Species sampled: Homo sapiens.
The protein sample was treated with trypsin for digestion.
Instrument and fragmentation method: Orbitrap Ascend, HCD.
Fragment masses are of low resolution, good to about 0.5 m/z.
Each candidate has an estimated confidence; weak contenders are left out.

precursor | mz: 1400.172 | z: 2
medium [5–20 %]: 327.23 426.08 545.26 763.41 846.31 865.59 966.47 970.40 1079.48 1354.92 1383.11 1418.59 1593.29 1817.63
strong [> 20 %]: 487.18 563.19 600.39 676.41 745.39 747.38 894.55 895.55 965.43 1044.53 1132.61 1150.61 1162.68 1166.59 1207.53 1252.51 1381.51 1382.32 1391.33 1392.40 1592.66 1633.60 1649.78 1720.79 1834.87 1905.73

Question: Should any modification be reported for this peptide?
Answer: Yes. To report: carbamidomethylation on C24 and a heavy SILAC label on K27.

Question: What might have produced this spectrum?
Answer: HTGPGILSMANAGPNTNGSQFFIC[Carbamidomethyl]TAK[Label:13C(6)15N(2)]
Certainty: high

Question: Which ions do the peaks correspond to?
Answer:
m/z 327.23: y3
m/z 487.18: y4
m/z 545.26: b6-H2O
m/z 563.19: b6
m/z 600.39: y5
m/z 676.41: b7
m/z 745.39: b8-H2O
m/z 747.38: y6
m/z 763.41: b8
m/z 894.55: y7 or b9
m/z 965.43: b10
m/z 966.47: b10 isotope
m/z 1079.48: b11
m/z 1132.61: b12-H2O
m/z 1150.61: b12
m/z 1166.59: y10
m/z 1207.53: b13
m/z 1252.51: y24++
m/z 1381.51: y12
m/z 1382.32: y12 isotope
m/z 1391.33: p-H2O++
m/z 1418.59: b15
m/z 1592.66: y14
m/z 1633.60: b17
m/z 1649.78: y15
m/z 1720.79: y16
m/z 1834.87: y17
m/z 1905.73: y18 or b20